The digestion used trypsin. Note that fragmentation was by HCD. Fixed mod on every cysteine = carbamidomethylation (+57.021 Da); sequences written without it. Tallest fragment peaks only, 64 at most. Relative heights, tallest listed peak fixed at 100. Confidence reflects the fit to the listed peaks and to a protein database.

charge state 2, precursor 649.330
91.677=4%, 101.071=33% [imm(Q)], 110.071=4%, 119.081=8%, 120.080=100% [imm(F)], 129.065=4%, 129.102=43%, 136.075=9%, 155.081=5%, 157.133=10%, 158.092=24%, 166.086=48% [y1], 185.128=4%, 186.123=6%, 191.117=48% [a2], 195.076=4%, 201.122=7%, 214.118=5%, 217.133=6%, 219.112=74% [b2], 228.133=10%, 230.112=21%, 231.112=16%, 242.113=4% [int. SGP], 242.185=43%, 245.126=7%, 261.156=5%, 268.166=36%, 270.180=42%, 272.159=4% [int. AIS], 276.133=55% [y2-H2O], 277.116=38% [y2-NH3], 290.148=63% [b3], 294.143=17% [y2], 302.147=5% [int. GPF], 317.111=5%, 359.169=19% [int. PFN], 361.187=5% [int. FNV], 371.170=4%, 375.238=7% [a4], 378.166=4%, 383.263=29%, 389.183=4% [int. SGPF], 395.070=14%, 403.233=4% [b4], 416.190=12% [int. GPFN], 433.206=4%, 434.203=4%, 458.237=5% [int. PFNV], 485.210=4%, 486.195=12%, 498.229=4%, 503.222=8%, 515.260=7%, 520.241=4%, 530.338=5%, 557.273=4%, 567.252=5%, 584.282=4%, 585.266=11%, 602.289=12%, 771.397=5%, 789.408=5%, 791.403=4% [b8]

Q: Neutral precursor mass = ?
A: Take the m/z, subtract 1.00728, multiply what remains by 2, and you get 1296.645 Da.

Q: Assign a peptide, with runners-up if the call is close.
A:
* AFAISGPFNVQF (very strong, 98%)

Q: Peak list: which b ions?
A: b2, b3, b4 and b8.